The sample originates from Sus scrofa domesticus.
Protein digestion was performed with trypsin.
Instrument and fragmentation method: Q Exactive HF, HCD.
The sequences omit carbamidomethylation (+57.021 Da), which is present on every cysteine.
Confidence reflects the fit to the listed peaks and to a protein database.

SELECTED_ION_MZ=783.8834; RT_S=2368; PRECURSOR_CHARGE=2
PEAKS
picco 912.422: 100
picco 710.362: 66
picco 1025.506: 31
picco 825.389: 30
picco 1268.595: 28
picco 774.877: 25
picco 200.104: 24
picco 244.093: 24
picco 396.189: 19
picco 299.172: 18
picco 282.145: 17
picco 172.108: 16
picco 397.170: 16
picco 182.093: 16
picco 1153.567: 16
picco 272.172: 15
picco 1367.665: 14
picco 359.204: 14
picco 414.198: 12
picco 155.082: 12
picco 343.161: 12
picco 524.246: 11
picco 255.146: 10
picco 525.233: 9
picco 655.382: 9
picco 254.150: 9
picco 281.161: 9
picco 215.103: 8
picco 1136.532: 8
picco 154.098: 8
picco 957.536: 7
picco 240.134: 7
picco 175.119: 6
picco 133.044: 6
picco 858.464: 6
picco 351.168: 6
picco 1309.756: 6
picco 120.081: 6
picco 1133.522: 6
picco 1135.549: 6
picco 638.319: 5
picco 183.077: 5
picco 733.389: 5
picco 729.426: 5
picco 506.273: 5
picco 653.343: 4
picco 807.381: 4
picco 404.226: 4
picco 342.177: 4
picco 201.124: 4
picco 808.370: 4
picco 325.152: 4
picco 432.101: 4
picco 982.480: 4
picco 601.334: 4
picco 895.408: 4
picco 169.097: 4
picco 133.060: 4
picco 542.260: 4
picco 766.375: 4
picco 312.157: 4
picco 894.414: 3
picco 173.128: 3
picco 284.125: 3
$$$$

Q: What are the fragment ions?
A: imm F 120.08, a2 172.11, internal-IS-28 173.13, y1 175.12, b2-18 182.09, b2-17 183.08, b2 200.10, internal-IS 201.12, internal-VD 215.10, internal-DQ 244.09, y2-17 255.15, y2 272.17, b3-18 281.16, b3-17 282.15, b3 299.17, y3-17 342.18, internal-VDQ 343.16, y3 359.20, b4-18 396.19, b4-17 397.17, b4 414.20, y4 506.27, b5-18 524.25, b5-17 525.23, b5 542.26, b6-17 638.32, y5 653.34, y6 710.36, precursor-18^2 774.88, y7-18 807.38, y7-17 808.37, y7 825.39, y8-18 894.41, y8 912.42, y9 1025.51, y10-18 1135.55, y10-17 1136.53, y10 1153.57, y11 1268.60, y12 1367.67

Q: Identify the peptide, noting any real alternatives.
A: QAVDQISN[Deamidated]GFFSPR
Confidence: 99%